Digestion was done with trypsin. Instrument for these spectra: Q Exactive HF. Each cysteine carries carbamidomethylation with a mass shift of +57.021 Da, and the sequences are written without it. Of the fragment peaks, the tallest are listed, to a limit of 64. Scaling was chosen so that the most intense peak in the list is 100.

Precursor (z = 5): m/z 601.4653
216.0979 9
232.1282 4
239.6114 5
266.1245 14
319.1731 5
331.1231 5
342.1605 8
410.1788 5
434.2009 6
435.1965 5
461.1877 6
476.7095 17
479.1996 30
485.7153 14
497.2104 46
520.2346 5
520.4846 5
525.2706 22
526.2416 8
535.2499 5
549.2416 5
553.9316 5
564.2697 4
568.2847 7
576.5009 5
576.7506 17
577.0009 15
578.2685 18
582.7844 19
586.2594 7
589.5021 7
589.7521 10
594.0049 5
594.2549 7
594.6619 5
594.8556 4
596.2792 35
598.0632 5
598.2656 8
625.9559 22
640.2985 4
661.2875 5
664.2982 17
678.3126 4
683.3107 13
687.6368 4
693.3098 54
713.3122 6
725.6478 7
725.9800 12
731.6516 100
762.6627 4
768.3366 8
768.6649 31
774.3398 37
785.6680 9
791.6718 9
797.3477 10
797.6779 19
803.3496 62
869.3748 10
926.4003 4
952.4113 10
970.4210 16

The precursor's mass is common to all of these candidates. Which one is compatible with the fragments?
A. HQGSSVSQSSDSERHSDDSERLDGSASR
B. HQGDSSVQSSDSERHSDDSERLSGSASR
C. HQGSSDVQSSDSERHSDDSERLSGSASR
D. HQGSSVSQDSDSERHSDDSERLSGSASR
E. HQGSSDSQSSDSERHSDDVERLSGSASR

D fits best. Series b and y, matched ions: 11 for A, 10 for B, 12 for C, 18 for D and 4 for E.

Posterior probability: 99%
Interpreted peaks:
216.0979 → int. SQ
266.1245 → b2
331.1231 → int. SQD
342.1605 → b7^2
410.1788 → b4
479.1996 → b5-H2O
497.2104 → b5
525.2706 → y10^2
553.9316 → y15^3
564.2697 → y6
568.2847 → a6
578.2685 → b6-H2O
582.7844 → y11^2
596.2792 → b6
598.0632 → parent-NH3^5
598.2656 → parent-NH3^5 M+1
625.9559 → y17^3
640.2985 → y12^2
664.2982 → y18^3
683.3107 → b7
693.3098 → y19^3
731.6516 → y20^3
774.3398 → y21^3
803.3496 → y22^3
926.4003 → b9